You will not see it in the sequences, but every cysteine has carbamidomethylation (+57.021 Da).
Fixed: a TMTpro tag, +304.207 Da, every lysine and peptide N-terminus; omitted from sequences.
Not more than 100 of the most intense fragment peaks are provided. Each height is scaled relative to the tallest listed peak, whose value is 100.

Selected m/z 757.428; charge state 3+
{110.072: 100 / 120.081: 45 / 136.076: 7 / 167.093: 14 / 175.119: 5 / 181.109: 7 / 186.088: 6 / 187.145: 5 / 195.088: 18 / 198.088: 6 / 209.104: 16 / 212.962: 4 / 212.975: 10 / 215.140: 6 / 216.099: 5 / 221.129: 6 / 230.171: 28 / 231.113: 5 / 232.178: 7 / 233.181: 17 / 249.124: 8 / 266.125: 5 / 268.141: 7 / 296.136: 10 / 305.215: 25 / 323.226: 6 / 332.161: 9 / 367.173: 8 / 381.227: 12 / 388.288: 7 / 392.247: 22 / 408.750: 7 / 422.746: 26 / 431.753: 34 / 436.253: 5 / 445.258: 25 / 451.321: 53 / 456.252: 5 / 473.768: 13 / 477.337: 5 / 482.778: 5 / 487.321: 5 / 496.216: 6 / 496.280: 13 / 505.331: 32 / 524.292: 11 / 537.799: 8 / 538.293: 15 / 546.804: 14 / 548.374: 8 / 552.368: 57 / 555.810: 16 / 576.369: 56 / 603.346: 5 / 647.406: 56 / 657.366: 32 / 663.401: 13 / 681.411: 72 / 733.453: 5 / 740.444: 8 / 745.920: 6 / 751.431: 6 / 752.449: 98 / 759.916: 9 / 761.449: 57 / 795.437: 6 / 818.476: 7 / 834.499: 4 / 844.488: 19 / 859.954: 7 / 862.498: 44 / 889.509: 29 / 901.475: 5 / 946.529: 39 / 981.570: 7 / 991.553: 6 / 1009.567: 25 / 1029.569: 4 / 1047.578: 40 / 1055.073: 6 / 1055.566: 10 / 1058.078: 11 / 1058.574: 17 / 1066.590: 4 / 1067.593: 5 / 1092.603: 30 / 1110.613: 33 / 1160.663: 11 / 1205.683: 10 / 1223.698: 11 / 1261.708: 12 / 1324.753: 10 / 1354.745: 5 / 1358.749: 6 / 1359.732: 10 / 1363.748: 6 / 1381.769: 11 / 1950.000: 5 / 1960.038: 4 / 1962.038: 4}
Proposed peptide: SLAANTFTITGHAETK [0.99]
Modified residues: only the fixed ones
Calculated mass: 2269.2563 Da
Bonds covered: 15 of 15
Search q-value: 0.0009
Protein: Transcription factor BTF3 (BTF3, P20290)
Residues: 126-141
Measured neutral mass: 2269.262 Da
Peptide ends: one end was not made by the enzyme
Order not shown by the fragments: none
Peak annotations: 110.07 = imm(H); 752.45 = y4; 681.41 = y3; 761.45 = b5; 552.37 = y2; 647.41 = b4; 576.37 = b3; 451.32 = y1; 120.08 = imm(F); 862.50 = b6; 1047.58 = y7; 946.53 = y6; 1110.61 = b8; 505.33 = b2; 1092.60 = b8-H2O; 889.51 = y5; 1009.57 = b7; 305.22 = whole tag; 445.26 = y5^2; 392.25 = b1; 844.49 = b6-H2O; 195.09 = internal GH; 209.10 = internal HA; 167.09 = internal GH-CO; 473.77 = y6^2; 663.40 = y3-H2O; 1261.71 = y9; 1381.77 = b11; 524.29 = y7^2; 1160.66 = y8; 1223.70 = b9; 296.14 = internal TGH; 1324.75 = b10; 1205.68 = b9-H2O; 759.92 = b12^2; 367.17 = internal TGHA; 249.12 = internal TF; 548.37 = a3; 859.95 = b14^2; 981.57 = a7; 181.11 = internal HA-CO; 215.14 = internal TI; 186.09 = internal AN; 1363.75 = b11-H2O; 751.43 = parent-H2O^3; 991.55 = b7-H2O; 198.09 = internal NT-H2O; 221.13 = internal TF-CO; 795.44 = b13^2; 216.10 = internal NT; 266.13 = internal GHA; 733.45 = a5; 436.25 = y5-H2O^2; 187.15 = internal TI-CO; 901.48 = b15-H2O^2; 477.34 = a2; 487.32 = b2-H2O; 231.11 = internal TF-H2O; 834.50 = a6; 1029.57 = y7-H2O

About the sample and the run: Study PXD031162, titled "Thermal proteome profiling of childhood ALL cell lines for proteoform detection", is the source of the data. The origin of the sample is Homo sapiens. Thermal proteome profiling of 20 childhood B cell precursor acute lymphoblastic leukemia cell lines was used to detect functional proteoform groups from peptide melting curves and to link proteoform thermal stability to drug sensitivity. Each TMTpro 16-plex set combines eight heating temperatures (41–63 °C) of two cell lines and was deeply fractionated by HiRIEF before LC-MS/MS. Sample details: material: cells; health: childhood B cell precursor acute lymphoblastic leukemia; extract: soluble protein after heat treatment; fraction: 55. Protease for the digest: trypsin. Peptides were fragmented with HCD and the spectra were recorded on Q Exactive HF.